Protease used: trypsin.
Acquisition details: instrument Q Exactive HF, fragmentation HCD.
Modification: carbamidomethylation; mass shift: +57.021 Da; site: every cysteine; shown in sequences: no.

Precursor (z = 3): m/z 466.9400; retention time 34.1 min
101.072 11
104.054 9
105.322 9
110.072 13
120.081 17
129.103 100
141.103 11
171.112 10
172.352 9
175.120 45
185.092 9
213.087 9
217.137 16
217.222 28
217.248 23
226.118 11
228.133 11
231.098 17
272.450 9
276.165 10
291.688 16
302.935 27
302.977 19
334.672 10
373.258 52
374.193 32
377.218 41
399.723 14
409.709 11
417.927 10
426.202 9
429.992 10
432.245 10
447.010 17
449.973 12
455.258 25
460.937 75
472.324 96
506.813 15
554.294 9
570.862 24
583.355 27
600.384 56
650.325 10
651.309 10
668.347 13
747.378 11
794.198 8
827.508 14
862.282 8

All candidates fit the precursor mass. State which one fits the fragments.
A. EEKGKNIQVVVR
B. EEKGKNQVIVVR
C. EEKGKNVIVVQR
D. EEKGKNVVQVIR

A fits best.

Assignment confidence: 99%
Assigned peaks:
ion	m/z
y1	175.120
y3	373.258
y4	472.324
y5	600.384
y7	827.508
y9++	506.813
y10++	570.862
y5-NH3	583.355
b3-H2O++	185.092
b4-H2O	426.202
b5-H2O	554.294
b6-H2O	668.347
b6-H2O++	334.672
a2	231.098
precursor-H2O+++	460.937
int(NI)	228.133
int(NIQV)	455.258
immonium Q	101.072